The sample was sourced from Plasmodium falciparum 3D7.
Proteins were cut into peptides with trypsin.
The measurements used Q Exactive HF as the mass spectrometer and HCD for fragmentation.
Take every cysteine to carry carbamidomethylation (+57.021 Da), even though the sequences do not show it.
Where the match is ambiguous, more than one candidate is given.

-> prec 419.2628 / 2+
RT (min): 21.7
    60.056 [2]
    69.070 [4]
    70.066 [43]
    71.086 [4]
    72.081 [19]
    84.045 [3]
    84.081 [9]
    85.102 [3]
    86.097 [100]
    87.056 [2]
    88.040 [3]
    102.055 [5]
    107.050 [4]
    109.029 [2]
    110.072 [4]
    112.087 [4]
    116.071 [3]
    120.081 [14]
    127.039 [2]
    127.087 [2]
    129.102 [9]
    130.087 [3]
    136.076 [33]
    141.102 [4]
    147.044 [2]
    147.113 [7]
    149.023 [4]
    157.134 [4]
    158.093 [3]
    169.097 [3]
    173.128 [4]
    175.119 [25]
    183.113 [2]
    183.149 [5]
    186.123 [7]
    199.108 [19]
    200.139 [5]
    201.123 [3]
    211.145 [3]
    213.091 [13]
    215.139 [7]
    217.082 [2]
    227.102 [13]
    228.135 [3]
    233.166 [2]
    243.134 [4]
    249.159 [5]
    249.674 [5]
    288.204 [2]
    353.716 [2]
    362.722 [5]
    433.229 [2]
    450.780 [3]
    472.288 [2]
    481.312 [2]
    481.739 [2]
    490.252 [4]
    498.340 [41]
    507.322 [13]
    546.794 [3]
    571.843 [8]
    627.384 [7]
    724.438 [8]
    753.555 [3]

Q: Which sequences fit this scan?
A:
* IPEPIIR [95%]

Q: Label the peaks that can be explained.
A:
| m/z | ion |
|---|---|
| 70.066 | imm(P) |
| 84.045 | imm(E-H2O) |
| 86.097 | imm(L/I) |
| 102.055 | imm(E) |
| 112.087 | imm(R-NH3) |
| 158.093 | y1-NH3 |
| 175.119 | y1 |
| 183.149 | a2 |
| 199.108 | internal-PE-CO |
| 211.145 | b2 |
| 227.102 | internal-PE |
| 249.674 | y4++ |
| 288.204 | y2 |
| 353.716 | y6-H2O++ |
| 362.722 | y6++ |
| 481.312 | y4-NH3 |
| 498.340 | y4 |
| 627.384 | y5 |
| 724.438 | y6 |

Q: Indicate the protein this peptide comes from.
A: Antigen 332, DBL-like protein (PF3D7_1149000, Q8IHN4), residues 370 to 376.